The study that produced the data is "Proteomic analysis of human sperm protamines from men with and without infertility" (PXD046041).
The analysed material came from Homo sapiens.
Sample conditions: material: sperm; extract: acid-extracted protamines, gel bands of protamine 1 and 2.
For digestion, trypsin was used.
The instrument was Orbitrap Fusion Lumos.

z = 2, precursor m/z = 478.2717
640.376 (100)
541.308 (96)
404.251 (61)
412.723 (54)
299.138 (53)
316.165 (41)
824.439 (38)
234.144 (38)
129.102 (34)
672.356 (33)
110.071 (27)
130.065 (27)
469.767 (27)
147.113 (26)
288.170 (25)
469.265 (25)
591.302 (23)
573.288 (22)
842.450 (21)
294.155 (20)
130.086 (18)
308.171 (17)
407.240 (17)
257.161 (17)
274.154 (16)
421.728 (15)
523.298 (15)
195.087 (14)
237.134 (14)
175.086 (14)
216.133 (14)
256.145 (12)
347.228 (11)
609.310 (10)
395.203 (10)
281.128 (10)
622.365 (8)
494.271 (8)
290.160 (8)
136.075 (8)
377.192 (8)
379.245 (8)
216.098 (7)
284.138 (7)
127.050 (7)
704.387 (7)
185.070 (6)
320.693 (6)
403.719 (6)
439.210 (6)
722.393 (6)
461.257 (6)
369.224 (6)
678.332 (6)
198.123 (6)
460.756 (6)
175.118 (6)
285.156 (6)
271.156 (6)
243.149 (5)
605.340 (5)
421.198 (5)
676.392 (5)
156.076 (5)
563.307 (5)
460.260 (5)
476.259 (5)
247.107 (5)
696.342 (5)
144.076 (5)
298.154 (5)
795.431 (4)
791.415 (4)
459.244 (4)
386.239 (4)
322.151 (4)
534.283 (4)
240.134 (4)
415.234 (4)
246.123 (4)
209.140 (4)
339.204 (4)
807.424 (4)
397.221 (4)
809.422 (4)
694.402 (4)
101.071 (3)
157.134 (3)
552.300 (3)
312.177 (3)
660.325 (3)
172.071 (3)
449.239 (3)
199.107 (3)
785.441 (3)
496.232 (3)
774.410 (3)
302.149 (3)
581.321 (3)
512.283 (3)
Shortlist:
1. LW[Oxidation]VHGLSK (strong, 90%)
Modified residues: oxidation on W2
Calculated monoisotopic mass: 954.5287 Da
Explained intensity: 69%
Residues whose order the peaks leave open: none
Peak assignments: 110.071 = H immonium, 129.102 = y(1)-H2O, 130.086 = y(1)-NH3, 147.113 = y(1), 195.087 = internal HG, 209.140 = internal VH-CO, 216.133 = y(2)-H2O, 234.144 = y(2), 237.134 = internal VH, 271.156 = y(5)^2+, 274.154 = internal W[Oxidation]V-CO, 288.170 = a(2), 294.155 = internal VHG, 298.154 = b(2)-H2O, 302.149 = internal W[Oxidation]V, 308.171 = internal HGL, 312.177 = y(6)-NH3^2+, 316.165 = b(2), 320.693 = y(6)^2+, 347.228 = y(3), 386.239 = y(4)-H2O, 395.203 = internal HGLS, 397.221 = b(3)-H2O, 404.251 = y(4), 407.240 = internal VHGL, 412.723 = y(7)-H2O^2+, 415.234 = b(3), 421.728 = y(7)^2+, 439.210 = internal W[Oxidation]VH, 469.265 = parent-H2O^2+, 469.767 = parent-H2O^2+ 13C, 496.232 = internal W[Oxidation]VHG, 523.298 = y(5)-H2O, 534.283 = b(4)-H2O, 541.308 = y(5), 581.321 = a(5), 591.302 = b(5)-H2O, 609.310 = b(5), 622.365 = y(6)-H2O, 640.376 = y(6), 694.402 = a(6), 704.387 = b(6)-H2O, 722.393 = b(6), 791.415 = b(7)-H2O, 809.422 = b(7), 824.439 = y(7)-H2O, 842.450 = y(7)